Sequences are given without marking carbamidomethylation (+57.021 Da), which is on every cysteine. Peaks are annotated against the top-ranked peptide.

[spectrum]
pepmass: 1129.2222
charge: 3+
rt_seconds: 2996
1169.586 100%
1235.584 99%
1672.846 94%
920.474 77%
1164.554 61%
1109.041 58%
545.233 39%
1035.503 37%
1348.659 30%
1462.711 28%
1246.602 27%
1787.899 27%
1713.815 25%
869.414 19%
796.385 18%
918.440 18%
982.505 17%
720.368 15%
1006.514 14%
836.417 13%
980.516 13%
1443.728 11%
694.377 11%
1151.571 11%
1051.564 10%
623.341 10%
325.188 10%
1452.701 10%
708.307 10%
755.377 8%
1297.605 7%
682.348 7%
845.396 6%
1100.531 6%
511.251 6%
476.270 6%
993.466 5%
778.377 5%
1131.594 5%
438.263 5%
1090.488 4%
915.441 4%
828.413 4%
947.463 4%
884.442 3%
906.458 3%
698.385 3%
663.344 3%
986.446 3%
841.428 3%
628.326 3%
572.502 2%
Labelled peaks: y4 (476.270), y5 +F (623.341), y6 +A (694.377), y8 +PE (920.474), y9 +D (1035.503), y10 +E (1164.554), y11 +A (1235.584), y12 +L (1348.659), y13 +N (1462.711), y15 +PL (1672.846), y21^2+ (1109.041), b4 (325.188), b6 +GE (511.251), b9 +GLD (796.385), b11 +PL (1006.514), b12 +Y (1169.586), b18 (1713.815), y15-NH3^2+ (828.413), y21-NH3^2+ (1100.531), b8-H2O (663.344), b9-H2O (778.377), b12-H2O (1151.571), internal-PGGAFD (545.233)
Plausible peptides: {"GGPLGEGLDPLYPGGAFDPLNLAEDPEAFSELK": "99%"}
Formula: C154H229N35O51; Theoretical neutral mass: 3384.6402 Da; Precursor mass error: +1.4 ppm; Intensity explained: 74%; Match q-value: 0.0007; Neutral mass: 3384.645 Da; Order not shown by the fragments: G1-L4, G5-E6, G7-D9, P10-L11, P13-D18, P19-L20, P26-E27, S30-K33

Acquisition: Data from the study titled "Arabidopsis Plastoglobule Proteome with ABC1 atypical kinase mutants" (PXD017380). The sample analysed here came from Arabidopsis thaliana. The peptides result from digestion with trypsin. Instrument for these spectra: Q Exactive.